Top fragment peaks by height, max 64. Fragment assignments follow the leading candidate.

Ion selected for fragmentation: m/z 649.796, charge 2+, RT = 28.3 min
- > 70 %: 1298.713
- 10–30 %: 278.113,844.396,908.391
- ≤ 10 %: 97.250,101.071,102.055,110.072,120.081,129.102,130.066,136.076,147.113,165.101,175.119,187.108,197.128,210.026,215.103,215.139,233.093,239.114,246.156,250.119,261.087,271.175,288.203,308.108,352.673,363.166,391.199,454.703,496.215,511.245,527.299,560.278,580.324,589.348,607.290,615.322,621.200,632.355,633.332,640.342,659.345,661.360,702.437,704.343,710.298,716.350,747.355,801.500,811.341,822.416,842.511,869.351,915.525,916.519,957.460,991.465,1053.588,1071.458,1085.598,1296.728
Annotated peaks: immonium Y 136.076, y1 175.119, a2 250.119, b2-NH3 261.087, y2-NH3 271.175, b2 278.113, y2 288.203, b3 391.199, y7 2+ 454.703, y8 2+ 511.245, PTM[Oxidation]C[Carbamidomethyl]D internal 621.200, y5 710.298, y6 811.341, y7-CH4SO 844.396, y7 908.391
Likeliest peptide: YNLPTM[Oxidation]C[Carbamidomethyl]DIR
Chance of being right: 0.99
PTMs: oxidation on M6 and carbamidomethylation on C7
Elemental formula: C54H87N15O18S2
Matched intensity: 33%
Cleavages seen: 6 of 9
Residues whose order the peaks leave open: Y1-N2, M6-D8

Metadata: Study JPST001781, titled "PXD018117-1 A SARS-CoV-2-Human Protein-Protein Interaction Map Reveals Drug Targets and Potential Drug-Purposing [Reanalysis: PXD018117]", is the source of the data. Digestion protease: trypsin. For these measurements the instrument was Q Exactive Plus.